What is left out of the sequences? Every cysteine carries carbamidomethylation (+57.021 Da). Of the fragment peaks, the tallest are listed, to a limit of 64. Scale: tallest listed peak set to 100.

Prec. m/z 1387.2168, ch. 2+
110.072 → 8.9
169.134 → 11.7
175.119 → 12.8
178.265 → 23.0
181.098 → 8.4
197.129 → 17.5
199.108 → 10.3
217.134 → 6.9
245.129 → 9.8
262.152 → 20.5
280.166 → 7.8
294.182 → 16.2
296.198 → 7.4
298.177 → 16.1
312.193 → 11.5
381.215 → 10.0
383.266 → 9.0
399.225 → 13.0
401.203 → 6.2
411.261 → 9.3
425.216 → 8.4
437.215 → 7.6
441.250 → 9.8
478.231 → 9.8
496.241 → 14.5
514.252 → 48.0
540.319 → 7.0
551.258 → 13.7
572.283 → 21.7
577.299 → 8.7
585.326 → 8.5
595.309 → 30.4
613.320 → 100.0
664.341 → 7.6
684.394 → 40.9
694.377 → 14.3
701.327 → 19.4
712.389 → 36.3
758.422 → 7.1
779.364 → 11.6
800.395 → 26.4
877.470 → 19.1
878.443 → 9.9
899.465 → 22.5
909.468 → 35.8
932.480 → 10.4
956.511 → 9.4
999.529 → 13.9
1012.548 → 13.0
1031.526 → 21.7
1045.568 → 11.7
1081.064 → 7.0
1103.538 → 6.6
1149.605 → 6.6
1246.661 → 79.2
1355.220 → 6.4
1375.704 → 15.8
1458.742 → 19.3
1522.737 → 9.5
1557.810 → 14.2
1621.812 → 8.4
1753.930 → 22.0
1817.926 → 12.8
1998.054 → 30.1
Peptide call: VPTLSDVPFPVVM(ox)EPHLVVEFYSR (confident)
Modified residues: oxidation on M13
Calculated monoisotopic mass: 2772.4197 Da
Error: -0.2 ppm
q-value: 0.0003
Residues the ladder does not order: V1-P2, S5-D6, P8-F9, P10-V11
Marked peaks: y1 at 175.119, y2 at 262.152, y3 at 425.216, y4 at 572.283, y5 at 701.327, y6 at 800.395, y7 at 899.465, y8 at 1012.548, y9 at 1149.605, y10 at 1246.661, y11 at 1375.704, y12 at 1522.737, y13 at 1621.812, y15 at 1817.926, y15++ at 909.468, y17++ at 1031.526, y18++ at 1081.064, b2 at 197.129, b3 at 298.177, b4 at 411.261, b6 at 613.320, b7 at 712.389, b9 at 956.511, y12-CH4SO at 1458.742, y13-CH4SO at 1557.810, y15-CH4SO at 1753.930, y15-CH4SO++ at 877.470, y17-CH4SO at 1998.054, y17-CH4SO++ at 999.529, b3-H2O at 280.166, b6-H2O at 595.309, b7-H2O at 694.377, a2 at 169.134, a4 at 383.266, a6 at 585.326, a7 at 684.394, precursor-CH4SO++ at 1355.220, int PT-H2O at 181.098, int PT at 199.108, int PF-CO at 217.134, int PF at 245.129, int PTL-H2O at 294.182, int PVV at 296.198, int PTL at 312.193, int PTLS at 399.225, int VPFP at 441.250, int PTLSD at 514.252, int PFPVV at 540.319, imm H at 110.072

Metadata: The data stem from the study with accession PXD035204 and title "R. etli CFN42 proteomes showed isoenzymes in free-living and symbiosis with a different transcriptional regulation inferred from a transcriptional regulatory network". The specimen is from Rhizobium etli CFN 42. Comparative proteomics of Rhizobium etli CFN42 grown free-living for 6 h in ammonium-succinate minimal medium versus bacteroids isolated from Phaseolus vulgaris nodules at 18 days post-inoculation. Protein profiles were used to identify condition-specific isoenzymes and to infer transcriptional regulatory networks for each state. Sample details: strain: CFN42; material: free-living cells; setting: free-living culture; time: 6 h growth; medium: minimal medium with ammonium chloride and succinate. The protease used was trypsin. Instrument used: LTQ. Fragmentation used: HCD.